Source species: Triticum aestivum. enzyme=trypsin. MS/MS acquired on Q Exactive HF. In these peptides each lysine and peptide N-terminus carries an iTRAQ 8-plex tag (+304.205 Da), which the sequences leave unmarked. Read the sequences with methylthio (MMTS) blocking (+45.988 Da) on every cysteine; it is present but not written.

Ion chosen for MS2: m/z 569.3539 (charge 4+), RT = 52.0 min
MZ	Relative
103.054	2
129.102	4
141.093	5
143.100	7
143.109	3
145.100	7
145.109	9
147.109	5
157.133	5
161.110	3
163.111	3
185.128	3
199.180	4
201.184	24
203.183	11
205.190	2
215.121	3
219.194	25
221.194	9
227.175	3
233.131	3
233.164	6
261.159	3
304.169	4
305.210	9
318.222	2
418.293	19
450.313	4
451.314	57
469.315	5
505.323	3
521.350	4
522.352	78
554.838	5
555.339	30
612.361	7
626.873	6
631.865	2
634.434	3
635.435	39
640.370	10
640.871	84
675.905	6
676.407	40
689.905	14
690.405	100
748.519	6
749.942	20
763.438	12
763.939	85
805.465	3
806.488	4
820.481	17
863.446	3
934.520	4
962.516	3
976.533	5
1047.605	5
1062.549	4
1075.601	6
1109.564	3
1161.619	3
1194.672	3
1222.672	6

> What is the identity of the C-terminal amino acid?
Residue: lysine (K).

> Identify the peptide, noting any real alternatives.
{"ISKGDGGGVFILAK": "very high, 99%"}

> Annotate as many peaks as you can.
- internal LA-CO, 157.133
- internal LA, 185.128
- internal IL-CO, 199.180
- internal IL, 227.175
- internal FI-CO, 233.164
- internal FI, 261.159
- cleaved tag, 305.210
- y3^2, 318.222
- b1, 418.293
- y1, 451.314
- b3^2, 469.315
- b2, 505.323
- y2, 522.352
- b5^2, 555.339
- b7^2, 612.361
- b8-H2O^2, 631.865
- y3, 635.435
- b8^2, 640.871
- b9^2, 690.405
- y4, 748.519
- b10^2, 763.939
- b11^2, 820.481